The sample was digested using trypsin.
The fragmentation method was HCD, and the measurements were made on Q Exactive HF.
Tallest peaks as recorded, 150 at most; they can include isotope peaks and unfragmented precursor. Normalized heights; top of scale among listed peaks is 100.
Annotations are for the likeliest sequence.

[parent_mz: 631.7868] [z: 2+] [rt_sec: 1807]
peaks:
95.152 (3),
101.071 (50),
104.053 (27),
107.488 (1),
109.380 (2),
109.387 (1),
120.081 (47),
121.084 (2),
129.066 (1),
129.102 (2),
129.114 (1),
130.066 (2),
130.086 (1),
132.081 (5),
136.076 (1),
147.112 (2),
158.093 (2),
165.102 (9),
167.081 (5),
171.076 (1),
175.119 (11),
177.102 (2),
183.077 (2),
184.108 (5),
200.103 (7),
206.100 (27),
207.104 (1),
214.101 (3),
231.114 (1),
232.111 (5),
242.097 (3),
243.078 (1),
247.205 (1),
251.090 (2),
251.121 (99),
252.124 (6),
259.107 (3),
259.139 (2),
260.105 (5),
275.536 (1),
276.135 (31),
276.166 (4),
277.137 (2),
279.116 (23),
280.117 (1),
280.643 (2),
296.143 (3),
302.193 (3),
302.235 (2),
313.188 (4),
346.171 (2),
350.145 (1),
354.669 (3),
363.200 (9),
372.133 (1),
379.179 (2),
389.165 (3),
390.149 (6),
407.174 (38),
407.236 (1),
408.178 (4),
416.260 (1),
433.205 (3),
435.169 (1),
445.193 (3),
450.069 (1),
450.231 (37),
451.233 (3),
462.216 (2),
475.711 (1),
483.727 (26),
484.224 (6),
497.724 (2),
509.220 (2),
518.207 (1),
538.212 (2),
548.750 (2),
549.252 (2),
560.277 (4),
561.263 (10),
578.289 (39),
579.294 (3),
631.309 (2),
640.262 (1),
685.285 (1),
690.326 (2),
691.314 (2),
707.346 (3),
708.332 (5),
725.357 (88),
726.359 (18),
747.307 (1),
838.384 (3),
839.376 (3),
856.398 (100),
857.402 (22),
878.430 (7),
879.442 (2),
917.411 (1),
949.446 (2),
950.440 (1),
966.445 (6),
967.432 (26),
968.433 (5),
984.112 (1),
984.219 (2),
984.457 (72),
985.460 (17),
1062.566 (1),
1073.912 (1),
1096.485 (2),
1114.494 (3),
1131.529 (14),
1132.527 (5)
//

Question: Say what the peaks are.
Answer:
  101.071 Imm-Q
  104.053 Imm-M
  120.081 Imm-F
  121.084 Imm-F isotope
  129.114 Imm-R
  158.093 y1-NH3
  175.119 y1
  232.111 internal QM-CO
  251.121 a2
  252.124 a2 isotope
  259.139 y2-NH3
  260.105 internal QM
  276.135 internal FQ
  276.166 y2
  277.137 internal FQ isotope
  279.116 b2
  280.117 b2 isotope
  280.643 y5-H2O++
  346.171 y3-NH3
  354.669 y6-NH3++
  363.200 y3
  379.179 a3
  389.165 b3-H2O
  390.149 b3-NH3
  407.174 b3
  408.178 b3 isotope
  433.205 y4-NH3
  450.231 y4
  451.233 y4 isotope
  483.727 y8-H2O++
  484.224 y8-H2O++ isotope
  538.212 b4
  560.277 y5-H2O
  561.263 y5-NH3
  578.289 y5
  579.294 y5 isotope
  685.285 b5
  707.346 y6-H2O
  708.332 y6-NH3
  725.357 y6
  726.359 y6 isotope
  838.384 y7-H2O
  839.376 y7-NH3
  856.398 y7
  857.402 y7 isotope
  966.445 y8-H2O
  967.432 y8-NH3
  968.433 y8-NH3 isotope
  984.457 y8
  985.460 y8 isotope
  1114.494 y9-NH3
  1131.529 y9
  1132.527 y9 isotope

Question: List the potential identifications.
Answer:
1. MFQMFQSSTR, probability 99%

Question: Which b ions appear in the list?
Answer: b2, b3, b4 and b5.

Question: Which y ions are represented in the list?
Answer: y1, y2, y3, y4, y5, y6, y7, y8 and y9.

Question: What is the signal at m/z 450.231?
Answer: m/z 450.231 is identified as y4, representing the last 4 residues (SSTR), charge 1+.